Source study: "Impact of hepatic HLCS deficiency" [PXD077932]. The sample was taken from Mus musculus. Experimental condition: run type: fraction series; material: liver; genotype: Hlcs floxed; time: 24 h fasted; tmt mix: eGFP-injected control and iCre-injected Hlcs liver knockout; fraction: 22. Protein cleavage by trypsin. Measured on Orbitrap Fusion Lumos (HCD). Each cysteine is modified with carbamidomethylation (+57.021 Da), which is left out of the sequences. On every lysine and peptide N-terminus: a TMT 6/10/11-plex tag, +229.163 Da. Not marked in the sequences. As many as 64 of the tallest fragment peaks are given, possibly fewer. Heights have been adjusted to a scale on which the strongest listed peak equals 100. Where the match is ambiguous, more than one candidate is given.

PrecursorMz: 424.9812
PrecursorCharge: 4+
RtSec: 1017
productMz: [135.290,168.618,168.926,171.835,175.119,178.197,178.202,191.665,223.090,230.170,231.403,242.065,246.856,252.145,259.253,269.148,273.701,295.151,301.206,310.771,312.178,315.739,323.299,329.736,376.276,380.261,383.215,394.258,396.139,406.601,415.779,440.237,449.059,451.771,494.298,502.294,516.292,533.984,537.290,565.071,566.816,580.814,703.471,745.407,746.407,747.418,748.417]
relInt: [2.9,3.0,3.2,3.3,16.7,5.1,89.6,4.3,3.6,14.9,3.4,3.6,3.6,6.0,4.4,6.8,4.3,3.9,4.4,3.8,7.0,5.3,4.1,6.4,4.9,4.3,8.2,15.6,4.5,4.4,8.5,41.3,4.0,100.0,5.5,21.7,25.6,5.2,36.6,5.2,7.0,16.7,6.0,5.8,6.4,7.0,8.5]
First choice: AKEDEEPGAHR 99%
PTMs: only the fixed ones
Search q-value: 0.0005
Neutral mass: 1695.896 Da
Order not shown by the fragments: none
Annotated peaks:
y1	175.12
whole tag	230.17
y5++	269.15
y2-NH3	295.15
b1	301.21
y2	312.18
b2++	329.74
y3	383.22
b3++	394.26
y4	440.24
b4++	451.77
b5++	516.29
y5	537.29
b6++	580.81